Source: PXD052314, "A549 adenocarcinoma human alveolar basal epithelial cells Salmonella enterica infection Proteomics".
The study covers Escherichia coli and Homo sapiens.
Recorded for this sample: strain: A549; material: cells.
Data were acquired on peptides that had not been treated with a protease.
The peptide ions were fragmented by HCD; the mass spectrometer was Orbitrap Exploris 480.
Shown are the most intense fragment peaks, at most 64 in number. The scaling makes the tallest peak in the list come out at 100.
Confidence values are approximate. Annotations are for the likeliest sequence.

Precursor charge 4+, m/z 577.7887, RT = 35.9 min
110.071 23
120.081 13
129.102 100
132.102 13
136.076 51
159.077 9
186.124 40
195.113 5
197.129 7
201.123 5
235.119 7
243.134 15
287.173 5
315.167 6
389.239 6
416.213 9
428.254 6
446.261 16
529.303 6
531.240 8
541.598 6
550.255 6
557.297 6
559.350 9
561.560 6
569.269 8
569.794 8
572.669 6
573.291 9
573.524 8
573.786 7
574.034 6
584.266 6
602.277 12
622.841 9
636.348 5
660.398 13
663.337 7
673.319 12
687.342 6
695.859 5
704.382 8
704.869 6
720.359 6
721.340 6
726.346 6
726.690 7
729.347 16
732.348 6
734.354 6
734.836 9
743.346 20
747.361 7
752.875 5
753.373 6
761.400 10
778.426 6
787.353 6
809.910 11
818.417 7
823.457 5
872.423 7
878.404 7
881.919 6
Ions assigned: 132.102 is y1+; 389.239 is y3+; 446.261 is y4+; 559.350 is y5+; 660.398 is y6+; 823.457 is y7+; 622.841 is y11++; 704.382 is y12++; 761.400 is y13++; 818.417 is y14++; 159.077 is b2+; 287.173 is b3+; 416.213 is b4+; 531.240 is b5+; 602.277 is b6+; 673.319 is b7+; 787.353 is b8+; 743.346 is b14++; 550.255 is b15+++; 726.346 is b20+++; 243.134 is y2-H2O+; 428.254 is y4-H2O+; 695.859 is y12-NH3++; 752.875 is y13-NH3++; 809.910 is y14-NH3++; 584.266 is b6-H2O+; 734.354 is b14-H2O++; 734.836 is b14-NH3++; 573.291 is precursor-H2O++++; 573.524 is precursor-NH3++++; 186.124 is int. GK; 315.167 is int. GKE; 110.071 is imm. H; 136.076 is imm. Y; 753.373 is y13-NH3++ iso1
Leading candidate: TGKEDAANNYARGHYTIGKEI - almost certain
Modifications: none
Chemical formula: C99H154N30O34
Calculated monoisotopic mass: 2307.1244 Da
Matched intensity: 57%
Backbone bonds with an ion: 15 of 20
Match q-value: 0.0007
Order taken from the database: T1-G2, A11-H14, K19-E20